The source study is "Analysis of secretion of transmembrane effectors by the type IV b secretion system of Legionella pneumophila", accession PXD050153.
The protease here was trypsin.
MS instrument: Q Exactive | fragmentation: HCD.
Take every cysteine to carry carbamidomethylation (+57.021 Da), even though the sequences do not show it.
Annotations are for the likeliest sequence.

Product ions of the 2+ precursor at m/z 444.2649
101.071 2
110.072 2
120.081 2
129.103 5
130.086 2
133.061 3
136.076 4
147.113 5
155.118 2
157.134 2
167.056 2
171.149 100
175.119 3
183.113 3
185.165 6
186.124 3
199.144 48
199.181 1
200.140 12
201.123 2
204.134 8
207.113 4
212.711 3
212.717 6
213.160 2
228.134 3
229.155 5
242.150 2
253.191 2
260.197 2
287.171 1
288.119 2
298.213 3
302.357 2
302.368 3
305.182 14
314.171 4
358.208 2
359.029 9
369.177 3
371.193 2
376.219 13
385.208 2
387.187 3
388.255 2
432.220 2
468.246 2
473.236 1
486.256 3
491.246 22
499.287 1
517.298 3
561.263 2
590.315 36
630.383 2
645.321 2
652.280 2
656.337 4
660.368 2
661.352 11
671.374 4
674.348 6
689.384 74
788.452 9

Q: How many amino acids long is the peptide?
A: A total of 9 residues.

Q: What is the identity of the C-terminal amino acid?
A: Lysine, written K.

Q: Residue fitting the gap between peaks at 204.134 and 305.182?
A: A difference of 101.048 is observed; it matches threonine (T), residue mass 101.048.

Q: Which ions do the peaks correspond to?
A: [(147.113, "y1"), (204.134, "y2"), (305.182, "y3"), (376.219, "y4"), (491.246, "y5"), (590.315, "y6"), (689.384, "y7"), (788.452, "y8"), (199.144, "b2"), (298.213, "b3"), (129.103, "y1-18"), (130.086, "y1-17"), (186.124, "y2-18"), (287.171, "y3-18"), (358.208, "y4-18"), (473.236, "y5-18"), (671.374, "y7-18"), (171.149, "a2"), (288.119, "int DAT"), (314.171, "int VVD"), (385.208, "int VVDA"), (387.187, "int VDAT")]

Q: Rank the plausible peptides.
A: VVVVDATGK
Estimated confidence: firm

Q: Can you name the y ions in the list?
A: y1, y2, y3, y4, y5, y6, y7 and y8.

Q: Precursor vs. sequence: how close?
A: With a calculated m/z of 444.2635, the error comes to +3.2 ppm.

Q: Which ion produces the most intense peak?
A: For m/z 171.149, the assignment is a2: the first 2 residues (VV), charge 1+, minus CO.